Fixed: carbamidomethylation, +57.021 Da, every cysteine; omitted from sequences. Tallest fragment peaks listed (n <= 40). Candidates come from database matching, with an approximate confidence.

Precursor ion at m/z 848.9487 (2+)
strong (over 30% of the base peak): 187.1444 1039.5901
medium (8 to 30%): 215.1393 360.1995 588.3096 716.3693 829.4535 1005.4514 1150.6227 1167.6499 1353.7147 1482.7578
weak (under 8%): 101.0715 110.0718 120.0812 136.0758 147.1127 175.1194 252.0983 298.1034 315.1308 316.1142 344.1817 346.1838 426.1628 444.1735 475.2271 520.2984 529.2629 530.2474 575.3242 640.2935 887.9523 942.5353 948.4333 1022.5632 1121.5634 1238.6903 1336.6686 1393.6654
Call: TIEN(+0.98)AQPILQIDNAR (99%)
Elemental formula: C72H121N21O26; Monoisotopic mass: 1695.8792 Da; Precursor error: +2.2 ppm; Cleavages seen: 12 of 14; Protein match: Keratin, type I cytoskeletal 16 (KRT16, P08779); Protein positions: 182-196; Taxon: Homo sapiens
Matched peaks: 175.1194 is y1, 360.1995 is y3, 475.2271 is y4, 588.3096 is y5, 716.3693 is y6, 829.4535 is y7, 942.5353 is y8, 1039.5901 is y9, 520.2984 is y9^2+, 1167.6499 is y10, 1238.6903 is y11, 1353.7147 is y12, 1482.7578 is y13, 215.1393 is b2, 344.1817 is b3, 530.2474 is b5, 1022.5632 is y9-17, 1150.6227 is y10-17, 575.3242 is y10-18^2+, 640.2935 is b6-18, 187.1444 is a2, 298.1034 is int(EN(+0.98)A-18), 315.1308 is int(N(+0.98)AQ), 316.1142 is int(EN(+0.98)A), 444.1735 is int(EN(+0.98)AQ), 101.0715 is Q immonium

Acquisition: The sample was taken from Homo sapiens. Recorded for this sample: material: stimulated saliva; extract: LysC and trypsin digest; method: nano-LC C18 reversed phase, Q Exactive HF, top12 DDA HCD. Fragmentation was done with HCD.